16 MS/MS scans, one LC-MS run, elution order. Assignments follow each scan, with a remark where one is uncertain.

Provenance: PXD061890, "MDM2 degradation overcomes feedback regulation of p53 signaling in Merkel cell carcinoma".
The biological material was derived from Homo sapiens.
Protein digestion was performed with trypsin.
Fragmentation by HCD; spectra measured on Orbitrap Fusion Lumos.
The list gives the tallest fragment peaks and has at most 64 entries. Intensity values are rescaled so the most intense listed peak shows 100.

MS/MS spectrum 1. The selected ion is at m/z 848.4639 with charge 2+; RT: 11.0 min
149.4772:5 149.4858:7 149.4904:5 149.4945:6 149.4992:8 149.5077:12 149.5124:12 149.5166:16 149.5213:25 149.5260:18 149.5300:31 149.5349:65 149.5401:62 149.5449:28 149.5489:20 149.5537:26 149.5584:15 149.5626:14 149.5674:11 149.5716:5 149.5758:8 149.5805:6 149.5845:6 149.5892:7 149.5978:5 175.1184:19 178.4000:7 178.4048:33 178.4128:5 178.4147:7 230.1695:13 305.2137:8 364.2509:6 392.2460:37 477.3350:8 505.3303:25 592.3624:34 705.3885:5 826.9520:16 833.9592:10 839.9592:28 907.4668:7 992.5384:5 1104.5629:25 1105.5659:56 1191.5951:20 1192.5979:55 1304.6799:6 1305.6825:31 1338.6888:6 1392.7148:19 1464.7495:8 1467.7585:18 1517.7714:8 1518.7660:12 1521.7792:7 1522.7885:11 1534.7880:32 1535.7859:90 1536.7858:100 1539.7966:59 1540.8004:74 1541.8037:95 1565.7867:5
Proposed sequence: [TMTpro]-SISPTSNSSATIAR - medium, 80%
Precursor neutral mass: 1694.913 Da
Ions assigned: [(175.1184, "y1"), (705.3885, "y7"), (1104.5629, "y11"), (1191.5951, "y12"), (1304.6799, "y13"), (392.2460, "b1"), (505.3303, "b2"), (592.3624, "b3"), (364.2509, "a1"), (477.3350, "a2"), (305.2137, "intact tag")]

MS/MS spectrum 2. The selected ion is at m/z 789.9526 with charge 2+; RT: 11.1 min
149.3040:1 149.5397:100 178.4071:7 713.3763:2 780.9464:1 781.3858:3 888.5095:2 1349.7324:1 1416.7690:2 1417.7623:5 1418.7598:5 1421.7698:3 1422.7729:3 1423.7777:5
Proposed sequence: [TMTpro]-AVTDQTVSK[TMTpro] + a sodium ion in place of a proton (+21.982 Da) (site open) - low, 40%
Precursor neutral mass: 1577.891 Da
Ions assigned: [(713.3763, "b4"), (780.9464, "p-H2O++")]

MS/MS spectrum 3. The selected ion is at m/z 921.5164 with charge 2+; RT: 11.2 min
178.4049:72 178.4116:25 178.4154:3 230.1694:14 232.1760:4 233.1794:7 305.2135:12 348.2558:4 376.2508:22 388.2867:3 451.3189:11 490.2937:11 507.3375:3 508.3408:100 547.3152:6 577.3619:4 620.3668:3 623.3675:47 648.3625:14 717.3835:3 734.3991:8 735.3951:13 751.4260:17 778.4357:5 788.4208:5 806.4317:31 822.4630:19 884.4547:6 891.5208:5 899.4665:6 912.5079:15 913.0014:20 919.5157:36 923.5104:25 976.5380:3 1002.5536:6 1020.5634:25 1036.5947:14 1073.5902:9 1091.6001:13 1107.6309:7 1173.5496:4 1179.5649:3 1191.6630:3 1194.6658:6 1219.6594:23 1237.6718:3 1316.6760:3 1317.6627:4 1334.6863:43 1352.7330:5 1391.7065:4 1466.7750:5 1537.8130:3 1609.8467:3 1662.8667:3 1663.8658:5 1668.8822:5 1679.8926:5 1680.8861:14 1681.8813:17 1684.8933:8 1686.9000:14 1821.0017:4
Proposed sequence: [TMTpro]-ANGTSALTAQN[Deamidated]GK[TMTpro] - high, 99%
Formula: C65[13C]14H134N18[15N]4O27; Precursor neutral mass: 1841.018 Da
Ions assigned: [(451.3189, "y1"), (508.3408, "y2"), (623.3675, "y3"), (751.4260, "y4"), (822.4630, "y5"), (923.5104, "y6"), (1036.5947, "y7"), (1107.6309, "y8"), (1194.6658, "y9"), (1352.7330, "y11"), (1466.7750, "y12"), (376.2508, "b1"), (490.2937, "b2"), (547.3152, "b3"), (648.3625, "b4"), (735.3951, "b5"), (806.4317, "b6"), (919.5157, "b7"), (1020.5634, "b8"), (1091.6001, "b9"), (1219.6594, "b10"), (1334.6863, "b11"), (1391.7065, "b12"), (734.3991, "y4-NH3"), (717.3835, "b5-H2O"), (788.4208, "b6-H2O"), (1002.5536, "b8-H2O"), (1073.5902, "b9-H2O"), (1316.6760, "b11-H2O"), (1317.6627, "b11-NH3"), (348.2558, "a1"), (620.3668, "a4"), (778.4357, "a6"), (891.5208, "a7"), (1191.6630, "a10"), (912.5079, "p-H2O++"), (913.0014, "p-NH3++"), (305.2135, "intact tag")]

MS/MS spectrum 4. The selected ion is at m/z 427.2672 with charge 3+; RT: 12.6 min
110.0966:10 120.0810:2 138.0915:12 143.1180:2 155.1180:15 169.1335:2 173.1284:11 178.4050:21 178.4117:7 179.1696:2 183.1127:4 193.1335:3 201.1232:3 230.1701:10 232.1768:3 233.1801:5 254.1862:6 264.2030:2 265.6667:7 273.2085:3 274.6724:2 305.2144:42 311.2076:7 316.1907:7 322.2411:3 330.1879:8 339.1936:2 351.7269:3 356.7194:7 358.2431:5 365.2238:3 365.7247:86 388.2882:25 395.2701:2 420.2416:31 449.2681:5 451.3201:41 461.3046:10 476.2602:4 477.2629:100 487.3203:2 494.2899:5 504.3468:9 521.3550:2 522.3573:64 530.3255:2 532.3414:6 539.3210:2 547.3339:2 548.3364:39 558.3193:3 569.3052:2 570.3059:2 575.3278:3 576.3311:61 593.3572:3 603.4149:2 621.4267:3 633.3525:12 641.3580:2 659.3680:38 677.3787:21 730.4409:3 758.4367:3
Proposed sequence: [TMTpro]-DGVT[Dehydrated]VAK[TMTpro] - fairly high, 90%
Formula: C45[13C]14H100N10[15N]4O16; Precursor neutral mass: 1278.780 Da
Ions assigned: [(451.3201, "y1"), (522.3573, "y2"), (621.4267, "y3"), (420.2416, "b1"), (477.2629, "b2"), (576.3311, "b3"), (659.3680, "b4"), (758.4367, "b5"), (504.3468, "y2-H2O"), (603.4149, "y3-H2O"), (558.3193, "b3-H2O"), (641.3580, "b4-H2O"), (449.2681, "a2"), (548.3364, "a3"), (730.4409, "a5"), (155.1180, "internal VT[Dehydrated]-CO"), (183.1127, "internal VT[Dehydrated]"), (305.2144, "intact tag")]

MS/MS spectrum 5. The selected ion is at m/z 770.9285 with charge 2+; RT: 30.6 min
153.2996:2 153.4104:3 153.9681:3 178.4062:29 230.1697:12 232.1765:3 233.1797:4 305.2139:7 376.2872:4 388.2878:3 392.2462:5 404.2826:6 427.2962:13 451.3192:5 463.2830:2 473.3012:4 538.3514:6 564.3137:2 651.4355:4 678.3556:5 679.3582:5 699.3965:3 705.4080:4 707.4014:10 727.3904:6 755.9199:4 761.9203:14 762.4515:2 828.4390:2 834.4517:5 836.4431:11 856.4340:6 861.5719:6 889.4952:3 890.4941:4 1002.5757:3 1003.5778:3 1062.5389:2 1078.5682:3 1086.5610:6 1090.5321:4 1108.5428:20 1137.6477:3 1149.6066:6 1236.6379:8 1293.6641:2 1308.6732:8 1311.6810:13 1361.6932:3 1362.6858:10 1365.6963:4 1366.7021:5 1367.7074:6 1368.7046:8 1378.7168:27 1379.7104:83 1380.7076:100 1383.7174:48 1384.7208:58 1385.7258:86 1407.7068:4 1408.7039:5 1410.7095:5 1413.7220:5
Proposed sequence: [TMTpro]-SALEEFSK[TMTpro] with a sodium ion in place of a proton (+21.982 Da) (unlocalised) - low, 40%
Precursor neutral mass: 1539.842 Da
Ions assigned: [(451.3192, "y1"), (538.3514, "y2"), (836.4431, "y4"), (1078.5682, "y6"), (1149.6066, "y7"), (392.2462, "b1"), (463.2830, "b2"), (705.4080, "b4"), (856.4340, "b5"), (1090.5321, "b7"), (828.4390, "a5"), (1062.5389, "a7"), (761.9203, "p-H2O++"), (305.2139, "intact tag")]

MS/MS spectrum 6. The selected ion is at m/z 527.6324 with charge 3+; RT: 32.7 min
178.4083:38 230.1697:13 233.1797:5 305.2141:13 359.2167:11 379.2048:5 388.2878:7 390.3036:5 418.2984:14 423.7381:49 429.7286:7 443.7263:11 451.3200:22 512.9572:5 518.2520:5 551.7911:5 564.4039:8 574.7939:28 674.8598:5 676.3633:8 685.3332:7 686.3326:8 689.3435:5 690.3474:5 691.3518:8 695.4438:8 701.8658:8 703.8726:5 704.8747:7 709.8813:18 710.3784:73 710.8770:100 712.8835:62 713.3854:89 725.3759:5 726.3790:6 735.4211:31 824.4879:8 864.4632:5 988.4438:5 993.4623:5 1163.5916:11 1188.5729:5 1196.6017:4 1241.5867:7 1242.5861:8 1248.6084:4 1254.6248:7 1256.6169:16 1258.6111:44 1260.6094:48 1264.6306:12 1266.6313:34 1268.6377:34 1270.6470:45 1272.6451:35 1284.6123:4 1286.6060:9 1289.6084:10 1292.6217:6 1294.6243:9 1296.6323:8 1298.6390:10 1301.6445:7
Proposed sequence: [TMTpro]-ITTDEMIK[TMTpro] with a sodium ion in place of a proton (+21.982 Da) (unlocalised) - low, 40%
Precursor neutral mass: 1579.875 Da
Ions assigned: [(451.3200, "y1"), (564.4039, "y2"), (695.4438, "y3"), (423.7381, "y4++"), (1163.5916, "y7"), (418.2984, "b1"), (735.4211, "b4"), (390.3036, "a1"), (305.2141, "intact tag")]

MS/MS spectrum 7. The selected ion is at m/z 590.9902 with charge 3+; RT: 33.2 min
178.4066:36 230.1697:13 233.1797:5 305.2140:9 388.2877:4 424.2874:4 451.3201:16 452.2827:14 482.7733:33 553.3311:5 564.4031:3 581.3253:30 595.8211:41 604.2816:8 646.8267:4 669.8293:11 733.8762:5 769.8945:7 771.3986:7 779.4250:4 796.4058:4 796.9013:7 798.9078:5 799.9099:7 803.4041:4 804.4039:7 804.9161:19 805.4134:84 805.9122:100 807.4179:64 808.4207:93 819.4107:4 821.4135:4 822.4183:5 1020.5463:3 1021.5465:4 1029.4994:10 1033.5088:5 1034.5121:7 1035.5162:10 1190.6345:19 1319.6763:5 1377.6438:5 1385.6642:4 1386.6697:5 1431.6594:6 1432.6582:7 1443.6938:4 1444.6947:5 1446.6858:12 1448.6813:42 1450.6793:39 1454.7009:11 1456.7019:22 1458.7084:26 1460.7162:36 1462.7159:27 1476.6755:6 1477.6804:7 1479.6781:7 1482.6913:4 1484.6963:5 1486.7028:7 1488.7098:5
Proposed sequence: no confident match
Precursor neutral mass: 1769.949 Da

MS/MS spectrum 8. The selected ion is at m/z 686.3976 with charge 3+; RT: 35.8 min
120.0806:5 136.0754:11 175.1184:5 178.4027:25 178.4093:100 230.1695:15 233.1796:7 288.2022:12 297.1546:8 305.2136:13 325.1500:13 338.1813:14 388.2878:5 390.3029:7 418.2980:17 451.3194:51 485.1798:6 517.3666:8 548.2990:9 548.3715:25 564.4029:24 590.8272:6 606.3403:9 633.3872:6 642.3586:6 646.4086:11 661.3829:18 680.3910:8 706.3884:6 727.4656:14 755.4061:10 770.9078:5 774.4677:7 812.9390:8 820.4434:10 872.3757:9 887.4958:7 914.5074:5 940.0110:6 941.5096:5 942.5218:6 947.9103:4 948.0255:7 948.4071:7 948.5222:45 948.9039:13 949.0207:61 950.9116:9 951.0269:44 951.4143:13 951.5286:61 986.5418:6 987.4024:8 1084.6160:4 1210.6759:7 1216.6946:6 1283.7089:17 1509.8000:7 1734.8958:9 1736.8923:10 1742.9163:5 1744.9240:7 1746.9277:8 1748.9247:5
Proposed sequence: [TMTpro]-IVEQPTVSVTEPK[TMTpro] plus a sodium ion in place of a proton (+21.982 Da), site not determined - fairly high, 90%
Precursor neutral mass: 2056.171 Da
Ions assigned: [(451.3194, "y1"), (548.3715, "y2"), (986.5418, "y6"), (1283.7089, "y9"), (642.3586, "y9++"), (706.3884, "y10++"), (770.9078, "y11++"), (820.4434, "y12++"), (418.2980, "b1"), (517.3666, "b2"), (646.4086, "b3"), (774.4677, "b4"), (1509.8000, "b11"), (390.3029, "a1"), (680.3910, "p-H2O+++"), (305.2136, "intact tag")]

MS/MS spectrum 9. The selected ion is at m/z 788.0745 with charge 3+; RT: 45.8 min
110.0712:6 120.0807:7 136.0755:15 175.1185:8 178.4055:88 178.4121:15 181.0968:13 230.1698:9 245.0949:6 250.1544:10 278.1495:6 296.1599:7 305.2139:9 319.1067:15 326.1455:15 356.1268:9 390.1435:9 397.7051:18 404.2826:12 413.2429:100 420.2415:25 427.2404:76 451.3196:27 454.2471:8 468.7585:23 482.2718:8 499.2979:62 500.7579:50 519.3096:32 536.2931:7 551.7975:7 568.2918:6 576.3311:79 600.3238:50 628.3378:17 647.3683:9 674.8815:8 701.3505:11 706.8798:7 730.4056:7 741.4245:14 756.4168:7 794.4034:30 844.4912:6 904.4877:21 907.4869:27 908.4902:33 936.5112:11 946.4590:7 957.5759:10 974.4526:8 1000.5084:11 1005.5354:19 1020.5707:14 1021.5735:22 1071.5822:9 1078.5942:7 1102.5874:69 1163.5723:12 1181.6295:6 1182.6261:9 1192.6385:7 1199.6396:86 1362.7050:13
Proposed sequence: [TMTpro]-DVGPT[Dehydrated]PM[Oxidation]YPPTYLEPGIGR - fairly high, 85%
Formula: C102[13C]7H165N23[15N]2O31S; Precursor neutral mass: 2361.202 Da
Ions assigned: [(175.1185, "y1"), (499.2979, "y5"), (250.1544, "y5++"), (628.3378, "y6"), (741.4245, "y7"), (904.4877, "y8"), (1005.5354, "y9"), (1102.5874, "y10"), (551.7975, "y10++"), (1199.6396, "y11"), (600.3238, "y11++"), (1362.7050, "y12"), (420.2415, "b1"), (519.3096, "b2"), (576.3311, "b3"), (756.4168, "b5"), (1000.5084, "b7"), (1163.5723, "b8"), (482.2718, "y5-NH3"), (1181.6295, "y11-H2O"), (936.5112, "b7-CH4SO"), (181.0968, "internal PT[Dehydrated]"), (245.0949, "internal PM[Oxidation]"), (278.1495, "internal PT[Dehydrated]P"), (296.1599, "internal PPT"), (701.3505, "internal PPTYLE"), (136.0755, "Imm-Y"), (305.2139, "intact tag"), (1182.6261, "y11-H2O 13C")]

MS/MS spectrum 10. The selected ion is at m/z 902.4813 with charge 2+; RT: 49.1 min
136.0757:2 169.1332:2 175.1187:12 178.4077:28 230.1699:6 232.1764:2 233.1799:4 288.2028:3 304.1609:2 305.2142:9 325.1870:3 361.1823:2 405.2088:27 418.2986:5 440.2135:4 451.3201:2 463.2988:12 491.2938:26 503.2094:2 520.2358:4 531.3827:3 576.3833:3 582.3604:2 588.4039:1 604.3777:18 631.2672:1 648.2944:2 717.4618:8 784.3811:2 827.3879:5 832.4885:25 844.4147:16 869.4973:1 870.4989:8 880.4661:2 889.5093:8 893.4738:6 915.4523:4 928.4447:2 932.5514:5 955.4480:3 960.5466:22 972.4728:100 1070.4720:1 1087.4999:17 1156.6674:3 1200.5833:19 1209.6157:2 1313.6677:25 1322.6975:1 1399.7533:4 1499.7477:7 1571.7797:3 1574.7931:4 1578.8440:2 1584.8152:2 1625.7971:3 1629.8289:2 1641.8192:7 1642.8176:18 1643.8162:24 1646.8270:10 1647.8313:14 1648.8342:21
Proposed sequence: [TMTpro]-WLLDGAPVQDTER - high, 99%
Formula: C74[13C]7H127N19[15N]2O25; Precursor neutral mass: 1802.948 Da
Ions assigned: [(175.1187, "y1"), (304.1609, "y2"), (405.2088, "y3"), (520.2358, "y4"), (648.2944, "y5"), (844.4147, "y7"), (915.4523, "y8"), (972.4728, "y9"), (1087.4999, "y10"), (1200.5833, "y11"), (1313.6677, "y12"), (491.2938, "b1"), (604.3777, "b2"), (717.4618, "b3"), (832.4885, "b4"), (889.5093, "b5"), (960.5466, "b6"), (1156.6674, "b8"), (1399.7533, "b10"), (1629.8289, "b12"), (503.2094, "y4-NH3"), (631.2672, "y5-NH3"), (827.3879, "y7-NH3"), (955.4480, "y9-NH3"), (1070.4720, "y10-NH3"), (463.2988, "a1"), (576.3833, "a2"), (932.5514, "a6"), (893.4738, "p-H2O++"), (325.1870, "internal PVQ"), (440.2135, "internal PVQD"), (305.2142, "intact tag")]

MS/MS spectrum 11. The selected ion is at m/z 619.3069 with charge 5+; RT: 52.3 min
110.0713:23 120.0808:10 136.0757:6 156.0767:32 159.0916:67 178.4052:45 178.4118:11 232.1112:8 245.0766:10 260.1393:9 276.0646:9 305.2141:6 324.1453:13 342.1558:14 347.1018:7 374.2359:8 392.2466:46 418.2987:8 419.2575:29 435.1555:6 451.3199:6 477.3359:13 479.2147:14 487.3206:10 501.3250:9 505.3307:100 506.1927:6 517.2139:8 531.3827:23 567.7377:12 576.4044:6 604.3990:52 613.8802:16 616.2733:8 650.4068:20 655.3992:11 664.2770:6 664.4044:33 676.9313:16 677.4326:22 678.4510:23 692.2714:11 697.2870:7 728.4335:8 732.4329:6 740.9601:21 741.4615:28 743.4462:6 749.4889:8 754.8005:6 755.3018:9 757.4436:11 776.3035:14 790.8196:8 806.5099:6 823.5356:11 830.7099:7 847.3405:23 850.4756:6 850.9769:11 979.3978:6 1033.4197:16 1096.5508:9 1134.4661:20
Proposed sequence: [TMTpro]-SLVLQRPQTWADC[Carbamidomethyl]VTWAC[Carbamidomethyl]HHWH - high, 99%
Formula: C133[13C]7H203N39[15N]2O35S2; Precursor neutral mass: 3091.498 Da
Ions assigned: [(156.0767, "y1"), (342.1558, "y2"), (479.2147, "y3"), (616.2733, "y4"), (776.3035, "y5"), (847.3405, "y6"), (1033.4197, "y7"), (517.2139, "y7++"), (1134.4661, "y8"), (567.7377, "y8++"), (697.2870, "y10++"), (754.8005, "y11++"), (392.2466, "b1"), (505.3307, "b2"), (604.3990, "b3"), (501.3250, "b6++"), (613.8802, "b8++"), (664.4044, "b9++"), (757.4436, "b10++"), (850.4756, "b12++"), (324.1453, "y2-H2O"), (487.3206, "b2-H2O"), (655.3992, "b9-H2O++"), (477.3359, "a2"), (576.4044, "a3"), (276.0646, "internal DC[Carbamidomethyl]"), (347.1018, "internal ADC[Carbamidomethyl]"), (435.1555, "internal C[Carbamidomethyl]HH"), (506.1927, "internal AC[Carbamidomethyl]HH"), (110.0713, "Imm-H"), (159.0916, "Imm-W"), (305.2141, "intact tag"), (755.3018, "y11++ 13C"), (850.9769, "b12++ 13C")]

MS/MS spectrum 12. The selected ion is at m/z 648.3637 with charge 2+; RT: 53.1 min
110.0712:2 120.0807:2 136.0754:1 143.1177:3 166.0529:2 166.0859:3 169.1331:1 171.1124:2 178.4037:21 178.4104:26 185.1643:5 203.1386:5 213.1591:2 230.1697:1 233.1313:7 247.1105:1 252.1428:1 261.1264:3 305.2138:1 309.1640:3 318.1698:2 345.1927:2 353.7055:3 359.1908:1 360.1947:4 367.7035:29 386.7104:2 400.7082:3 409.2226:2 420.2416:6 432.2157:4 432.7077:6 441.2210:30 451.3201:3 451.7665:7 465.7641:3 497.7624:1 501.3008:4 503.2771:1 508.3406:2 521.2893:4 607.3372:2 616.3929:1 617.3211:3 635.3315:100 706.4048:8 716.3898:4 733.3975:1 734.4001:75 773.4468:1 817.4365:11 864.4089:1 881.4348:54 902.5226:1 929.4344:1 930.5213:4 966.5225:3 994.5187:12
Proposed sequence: [TMTpro]-DTNVM[Oxidation]LVAL - high, 99%
Formula: C50[13C]7H99N11[15N]2O18S; Precursor neutral mass: 1294.713 Da
Ions assigned: [(203.1386, "y2"), (420.2416, "b1"), (521.2893, "b2"), (635.3315, "b3"), (734.4001, "b4"), (881.4348, "b5"), (994.5187, "b6"), (503.2771, "b2-H2O"), (617.3211, "b3-H2O"), (716.3898, "b4-H2O"), (817.4365, "b5-CH4SO"), (864.4089, "b5-NH3"), (930.5213, "b6-CH4SO"), (607.3372, "a3"), (706.4048, "a4"), (966.5225, "a6"), (143.1177, "internal VA-CO"), (171.1124, "internal VA"), (185.1643, "internal LV-CO"), (213.1591, "internal LV"), (233.1313, "internal M[Oxidation]L-CO"), (247.1105, "internal VM[Oxidation]"), (261.1264, "internal M[Oxidation]L"), (360.1947, "internal VM[Oxidation]L"), (305.2138, "intact tag")]

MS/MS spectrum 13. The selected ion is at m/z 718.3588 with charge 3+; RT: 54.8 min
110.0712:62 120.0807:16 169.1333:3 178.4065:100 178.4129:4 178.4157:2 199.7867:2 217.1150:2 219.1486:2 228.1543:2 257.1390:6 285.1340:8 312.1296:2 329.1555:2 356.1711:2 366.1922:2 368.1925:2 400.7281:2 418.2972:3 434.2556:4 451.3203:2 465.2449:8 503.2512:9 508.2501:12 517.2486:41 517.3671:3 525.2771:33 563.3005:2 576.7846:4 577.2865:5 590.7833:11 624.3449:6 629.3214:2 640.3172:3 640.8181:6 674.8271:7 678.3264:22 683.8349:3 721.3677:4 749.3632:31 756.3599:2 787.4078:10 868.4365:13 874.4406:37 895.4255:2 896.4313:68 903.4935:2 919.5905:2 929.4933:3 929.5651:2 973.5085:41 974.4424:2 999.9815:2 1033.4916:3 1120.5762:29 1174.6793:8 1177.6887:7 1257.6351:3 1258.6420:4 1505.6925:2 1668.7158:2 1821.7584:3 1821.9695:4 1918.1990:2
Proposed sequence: [TMTpro]-EEDAFHFVSYVPVN[Ammonia-loss]GR - medium, 70%
Precursor neutral mass: 2152.055 Da
Ions assigned: [(329.1555, "y3"), (525.2771, "y5"), (624.3449, "y6"), (787.4078, "y7"), (874.4406, "y8"), (973.5085, "y9"), (1120.5762, "y10"), (1257.6351, "y11"), (629.3214, "y11++"), (434.2556, "b1"), (563.3005, "b2"), (678.3264, "b3"), (749.3632, "b4"), (896.4313, "b5"), (1033.4916, "b6"), (517.2486, "b6++"), (590.7833, "b7++"), (640.3172, "b8++"), (683.8349, "b9++"), (312.1296, "y3-NH3"), (508.2501, "y5-NH3"), (674.8271, "b9-H2O++"), (756.3599, "b10-H2O++"), (721.3677, "a4"), (868.4365, "a5"), (257.1390, "internal FH-CO"), (285.1340, "internal FH"), (356.1711, "internal AFH"), (110.0712, "Imm-H"), (120.0807, "Imm-F"), (1258.6420, "y11 13C")]

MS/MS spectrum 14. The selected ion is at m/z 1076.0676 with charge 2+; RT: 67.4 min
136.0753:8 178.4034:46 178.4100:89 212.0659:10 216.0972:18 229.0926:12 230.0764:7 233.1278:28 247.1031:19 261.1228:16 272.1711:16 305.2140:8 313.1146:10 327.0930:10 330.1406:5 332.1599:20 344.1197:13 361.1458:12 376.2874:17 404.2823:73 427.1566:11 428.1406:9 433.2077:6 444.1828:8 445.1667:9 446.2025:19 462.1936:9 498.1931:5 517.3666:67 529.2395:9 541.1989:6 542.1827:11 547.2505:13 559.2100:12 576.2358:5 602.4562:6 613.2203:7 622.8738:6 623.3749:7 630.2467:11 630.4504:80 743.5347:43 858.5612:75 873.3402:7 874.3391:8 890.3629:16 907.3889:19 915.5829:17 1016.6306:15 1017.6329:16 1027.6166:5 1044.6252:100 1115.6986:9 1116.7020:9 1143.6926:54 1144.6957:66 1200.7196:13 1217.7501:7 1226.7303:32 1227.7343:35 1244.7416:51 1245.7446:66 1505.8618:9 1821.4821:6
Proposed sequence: [TMTpro]-VLLLDGEVTPYANTNNN - high, 99%
Formula: C88[13C]7H152N22[15N]2O32; Precursor neutral mass: 2150.121 Da
Ions assigned: [(247.1031, "y2"), (361.1458, "y3"), (462.1936, "y4"), (576.2358, "y5"), (907.3889, "y8"), (404.2823, "b1"), (517.3666, "b2"), (630.4504, "b3"), (743.5347, "b4"), (858.5612, "b5"), (915.5829, "b6"), (1044.6252, "b7"), (1143.6926, "b8"), (1244.7416, "b9"), (229.0926, "y2-H2O"), (230.0764, "y2-NH3"), (344.1197, "y3-NH3"), (444.1828, "y4-H2O"), (445.1667, "y4-NH3"), (559.2100, "y5-NH3"), (630.2467, "y6-NH3"), (890.3629, "y8-NH3"), (1226.7303, "b9-H2O"), (376.2874, "a1"), (602.4562, "a3"), (1016.6306, "a7"), (1115.6986, "a8"), (216.0972, "internal NT"), (233.1278, "internal PY-CO"), (261.1228, "internal PY"), (330.1406, "internal NTN"), (332.1599, "internal PYA"), (433.2077, "internal TPYA"), (446.2025, "internal PYAN"), (547.2505, "internal PYANT"), (136.0753, "Imm-Y"), (305.2140, "intact tag"), (1017.6329, "a7 13C"), (1116.7020, "a8 13C"), (1144.6957, "b8 13C"), (1227.7343, "b9-H2O 13C"), (1245.7446, "b9 13C")]

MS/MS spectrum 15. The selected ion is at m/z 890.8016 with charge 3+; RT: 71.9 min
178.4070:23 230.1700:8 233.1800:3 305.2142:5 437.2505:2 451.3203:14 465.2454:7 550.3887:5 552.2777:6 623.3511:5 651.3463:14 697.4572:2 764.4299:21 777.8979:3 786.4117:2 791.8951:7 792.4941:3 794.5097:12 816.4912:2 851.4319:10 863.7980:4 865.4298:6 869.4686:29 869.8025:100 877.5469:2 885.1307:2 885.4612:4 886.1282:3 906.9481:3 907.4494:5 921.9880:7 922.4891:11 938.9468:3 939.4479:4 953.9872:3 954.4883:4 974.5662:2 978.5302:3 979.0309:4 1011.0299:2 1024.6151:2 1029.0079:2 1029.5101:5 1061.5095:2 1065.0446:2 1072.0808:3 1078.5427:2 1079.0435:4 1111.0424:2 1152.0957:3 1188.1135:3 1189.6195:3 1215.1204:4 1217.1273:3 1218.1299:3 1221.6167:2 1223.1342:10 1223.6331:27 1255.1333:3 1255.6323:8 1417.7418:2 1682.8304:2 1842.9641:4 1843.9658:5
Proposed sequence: [TMTpro]-C[Carbamidomethyl]SVLPLSQNQEFM[Oxidation]PFVK[TMTpro] plus a sodium ion in place of a proton (+21.982 Da), site not determined - fairly high, 90%
Precursor neutral mass: 2669.383 Da
Ions assigned: [(451.3203, "y1"), (550.3887, "y2"), (697.4572, "y3"), (794.5097, "y4"), (953.9872, "y13++"), (465.2454, "b1"), (552.2777, "b2"), (651.3463, "b3"), (764.4299, "b4"), (974.5662, "b6"), (877.5469, "y5-CH4SO"), (1024.6151, "y6-CH4SO"), (1417.7418, "y9-CH4SO"), (1842.9641, "y13-CH4SO"), (921.9880, "y13-CH4SO++"), (437.2505, "a1"), (623.3511, "a3"), (869.4686, "p-CH4SO+++"), (885.1307, "p-NH3+++"), (305.2142, "intact tag"), (885.4612, "p-NH3+++ 13C"), (922.4891, "y13-CH4SO++ 13C"), (954.4883, "y13++ 13C"), (1843.9658, "y13-CH4SO 13C")]

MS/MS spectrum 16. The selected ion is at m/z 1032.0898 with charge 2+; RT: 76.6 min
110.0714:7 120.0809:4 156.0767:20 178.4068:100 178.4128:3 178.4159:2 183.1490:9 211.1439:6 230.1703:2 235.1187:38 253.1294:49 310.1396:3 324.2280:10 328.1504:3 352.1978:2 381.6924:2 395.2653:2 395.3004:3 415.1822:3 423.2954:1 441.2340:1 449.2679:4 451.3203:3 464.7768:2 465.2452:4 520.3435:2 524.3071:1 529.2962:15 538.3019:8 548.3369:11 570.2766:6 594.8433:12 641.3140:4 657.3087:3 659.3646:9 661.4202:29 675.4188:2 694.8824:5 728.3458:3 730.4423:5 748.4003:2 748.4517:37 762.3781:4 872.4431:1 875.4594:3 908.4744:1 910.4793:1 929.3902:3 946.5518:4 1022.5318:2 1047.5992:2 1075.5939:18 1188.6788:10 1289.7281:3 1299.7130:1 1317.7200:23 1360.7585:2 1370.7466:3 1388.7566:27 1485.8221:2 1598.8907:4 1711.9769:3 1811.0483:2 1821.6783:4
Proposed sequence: [TMTpro]-GSVISPTELEAPILVPH - high, 99%
Formula: C88[13C]7H156N20[15N]2O28; Precursor neutral mass: 2062.165 Da
Ions assigned: [(156.0767, "y1"), (253.1294, "y2"), (352.1978, "y3"), (675.4188, "y6"), (449.2679, "b2"), (548.3369, "b3"), (661.4202, "b4"), (748.4517, "b5"), (946.5518, "b7"), (1075.5939, "b8"), (1188.6788, "b9"), (1317.7200, "b10"), (1388.7566, "b11"), (1485.8221, "b12"), (1598.8907, "b13"), (1711.9769, "b14"), (1811.0483, "b15"), (235.1187, "y2-H2O"), (730.4423, "b5-H2O"), (1299.7130, "b10-H2O"), (1370.7466, "b11-H2O"), (520.3435, "a3"), (1047.5992, "a8"), (1289.7281, "a10"), (1360.7585, "a11"), (183.1490, "internal PI-CO"), (211.1439, "internal PI"), (310.1396, "internal PTE-H2O"), (324.2280, "internal PIL"), (328.1504, "internal PTE"), (395.2653, "internal APIL"), (415.1822, "internal SPTE"), (423.2954, "internal PILV"), (441.2340, "internal PTEL"), (570.2766, "internal PTELE"), (641.3140, "internal PTELEA"), (110.0714, "Imm-H")]